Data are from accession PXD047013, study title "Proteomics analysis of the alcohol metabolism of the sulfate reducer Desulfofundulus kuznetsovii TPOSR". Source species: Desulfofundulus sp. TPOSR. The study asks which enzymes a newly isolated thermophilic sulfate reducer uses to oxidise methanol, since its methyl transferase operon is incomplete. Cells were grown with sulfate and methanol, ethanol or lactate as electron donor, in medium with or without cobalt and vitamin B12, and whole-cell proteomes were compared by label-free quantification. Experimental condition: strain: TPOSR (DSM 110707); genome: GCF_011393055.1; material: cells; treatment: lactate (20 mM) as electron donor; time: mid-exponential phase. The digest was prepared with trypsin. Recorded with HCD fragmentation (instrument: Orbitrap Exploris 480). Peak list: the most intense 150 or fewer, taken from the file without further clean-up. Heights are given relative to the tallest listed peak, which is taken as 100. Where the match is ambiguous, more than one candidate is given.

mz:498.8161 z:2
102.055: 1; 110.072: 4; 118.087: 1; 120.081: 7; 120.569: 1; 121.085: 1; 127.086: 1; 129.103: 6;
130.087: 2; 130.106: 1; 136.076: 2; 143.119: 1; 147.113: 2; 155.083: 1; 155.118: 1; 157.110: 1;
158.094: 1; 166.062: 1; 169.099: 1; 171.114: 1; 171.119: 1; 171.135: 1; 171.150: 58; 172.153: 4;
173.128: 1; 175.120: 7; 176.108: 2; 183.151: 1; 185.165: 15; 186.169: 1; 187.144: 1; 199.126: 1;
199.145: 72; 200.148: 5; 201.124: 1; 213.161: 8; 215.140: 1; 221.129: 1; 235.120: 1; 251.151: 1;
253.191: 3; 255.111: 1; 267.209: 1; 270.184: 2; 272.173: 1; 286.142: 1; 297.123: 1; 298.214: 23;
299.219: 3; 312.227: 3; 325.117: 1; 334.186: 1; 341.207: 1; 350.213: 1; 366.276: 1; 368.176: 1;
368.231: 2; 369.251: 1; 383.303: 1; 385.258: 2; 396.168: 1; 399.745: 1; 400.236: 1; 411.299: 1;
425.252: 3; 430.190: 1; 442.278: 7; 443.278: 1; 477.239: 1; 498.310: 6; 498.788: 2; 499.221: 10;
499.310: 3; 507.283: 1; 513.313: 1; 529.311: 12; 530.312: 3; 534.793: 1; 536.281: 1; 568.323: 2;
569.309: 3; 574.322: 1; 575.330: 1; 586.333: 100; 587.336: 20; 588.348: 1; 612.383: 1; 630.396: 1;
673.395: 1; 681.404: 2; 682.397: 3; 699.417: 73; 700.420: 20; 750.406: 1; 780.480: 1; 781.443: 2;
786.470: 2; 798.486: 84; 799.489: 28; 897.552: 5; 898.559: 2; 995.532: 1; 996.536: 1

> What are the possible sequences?
VVVLGSGPIR (confidence 99%)

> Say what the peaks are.
127.086 int. GP-CO, 143.119 int. LG-CO, 155.083 int. GP, 157.110 y1-H2O, 158.094 y1-NH3, 171.114 int. LG, 171.150 a2, 172.153 a2 13C, 175.120 y1, 185.165 int. VL-CO, 186.169 int. VL-CO 13C, 199.145 b2, 200.148 b2 13C, 213.161 int. VL, 270.184 int. VLG, 298.214 b3, 299.219 b3 13C, 312.227 int. VVL, 341.207 y7-H2O²⁺, 350.213 y7²⁺, 368.231 y3-NH3, 369.251 int. VVLG, 383.303 a4, 385.258 y3, 399.745 y8²⁺, 411.299 b4, 425.252 y4-NH3, 442.278 y4, 443.278 y4 13C, 529.311 y5, 530.312 y5 13C, 568.323 y6-H2O, 569.309 y6-NH3, 586.333 y6, 587.336 y6 13C, 681.404 y7-H2O, 682.397 y7-NH3, 699.417 y7, 700.420 y7 13C, 780.480 y8-H2O, 798.486 y8, 799.489 y8 13C, 897.552 y9, 898.559 y9 13C

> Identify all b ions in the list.
b2, b3 and b4.

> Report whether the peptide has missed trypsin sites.
Missed cleavages: none.

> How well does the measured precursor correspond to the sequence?
theoretical_mz=498.8137; error=+4.9 ppm.

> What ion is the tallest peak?
What appears at m/z 586.333 is y6, namely the last 6 residues (GSGPIR), charge 1+.